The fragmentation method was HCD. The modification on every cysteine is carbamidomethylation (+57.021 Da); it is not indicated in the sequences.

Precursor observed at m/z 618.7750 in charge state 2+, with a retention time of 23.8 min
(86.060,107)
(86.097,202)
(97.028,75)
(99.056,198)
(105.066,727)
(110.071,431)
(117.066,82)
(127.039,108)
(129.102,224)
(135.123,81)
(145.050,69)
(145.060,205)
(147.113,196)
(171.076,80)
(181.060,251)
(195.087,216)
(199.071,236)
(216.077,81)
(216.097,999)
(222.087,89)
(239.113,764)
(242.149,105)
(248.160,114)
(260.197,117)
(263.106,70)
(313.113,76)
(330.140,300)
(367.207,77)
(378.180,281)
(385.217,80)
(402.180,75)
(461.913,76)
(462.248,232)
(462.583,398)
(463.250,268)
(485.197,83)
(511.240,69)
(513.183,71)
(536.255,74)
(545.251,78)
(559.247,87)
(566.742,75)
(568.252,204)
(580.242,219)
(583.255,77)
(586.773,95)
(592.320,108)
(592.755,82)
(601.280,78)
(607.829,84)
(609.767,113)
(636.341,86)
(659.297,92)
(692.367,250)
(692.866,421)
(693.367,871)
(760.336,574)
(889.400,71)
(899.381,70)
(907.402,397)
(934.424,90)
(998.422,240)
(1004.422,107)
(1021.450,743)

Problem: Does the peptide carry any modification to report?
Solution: Nope.

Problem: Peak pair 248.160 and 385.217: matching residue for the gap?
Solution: The step is 137.057; histidine (H) has residue mass 137.059 and matches it.

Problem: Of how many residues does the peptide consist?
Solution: 10 residues.

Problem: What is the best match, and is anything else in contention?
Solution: SQNFTNCHTK
Chance of being right: 99%

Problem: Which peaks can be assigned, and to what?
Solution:
147.11: y_1
248.16: y_2
385.22: y_3
545.25: y_4
659.30: y_5
760.34: y_6
907.40: y_7
1021.45: y_8
216.10: b_2
330.14: b_3
129.10: y_1-H2O
367.21: y_3-H2O
889.40: y_7-H2O
1004.42: y_8-NH3
566.74: y_9-NH3++
199.07: b_2-NH3
313.11: b_3-NH3
609.77: precursor-H2O++
513.18: int(TNCH)
110.07: immonium H

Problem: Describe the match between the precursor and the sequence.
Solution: Compared with the calculated m/z (618.7749), the error amounts to +0.1 ppm.

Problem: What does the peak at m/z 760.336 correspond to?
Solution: Peak m/z 760.336 -> y_6: the last 6 residues (TNCHTK), charge 1+.